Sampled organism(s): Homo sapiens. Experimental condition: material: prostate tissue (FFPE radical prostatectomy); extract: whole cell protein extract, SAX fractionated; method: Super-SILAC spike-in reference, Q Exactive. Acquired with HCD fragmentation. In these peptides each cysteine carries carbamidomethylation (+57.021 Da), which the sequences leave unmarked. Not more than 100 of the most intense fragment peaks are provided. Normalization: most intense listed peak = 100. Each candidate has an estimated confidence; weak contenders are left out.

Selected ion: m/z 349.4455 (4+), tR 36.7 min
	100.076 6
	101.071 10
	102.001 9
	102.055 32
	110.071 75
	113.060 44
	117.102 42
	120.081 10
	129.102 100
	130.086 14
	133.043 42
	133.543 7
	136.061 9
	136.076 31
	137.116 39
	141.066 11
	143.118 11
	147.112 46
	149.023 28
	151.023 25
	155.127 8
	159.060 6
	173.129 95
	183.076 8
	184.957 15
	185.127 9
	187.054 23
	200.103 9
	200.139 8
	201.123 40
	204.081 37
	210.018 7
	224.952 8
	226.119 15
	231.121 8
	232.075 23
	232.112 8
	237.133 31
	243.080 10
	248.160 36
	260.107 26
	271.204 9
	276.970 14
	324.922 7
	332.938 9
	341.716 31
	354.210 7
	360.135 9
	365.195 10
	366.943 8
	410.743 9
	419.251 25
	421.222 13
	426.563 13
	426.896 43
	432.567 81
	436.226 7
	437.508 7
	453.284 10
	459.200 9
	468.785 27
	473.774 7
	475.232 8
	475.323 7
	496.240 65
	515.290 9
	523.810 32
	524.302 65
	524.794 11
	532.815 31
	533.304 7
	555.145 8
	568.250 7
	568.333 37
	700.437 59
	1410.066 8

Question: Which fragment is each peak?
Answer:
  101.071 imm Q
  110.071 imm H
  129.102 y1-H2O
  130.086 y1-NH3
  133.043 imm C(cam)
  147.112 y1
  232.112 a2
  248.160 y2
  260.107 b2
  341.716 y6-H2O++
  360.135 int. CAQ
  365.195 int. QVH
  419.251 y7++
  432.567 y11+++
  453.284 int. PQKV
  459.200 b4
  468.785 y8++
  475.323 y4
  523.810 y9-H2O++
  524.302 y9-NH3++
  532.815 y9++
  568.333 y10++
  700.437 y6

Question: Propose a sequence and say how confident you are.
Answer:
  VCAQVHPQKVTK, very strong, 99%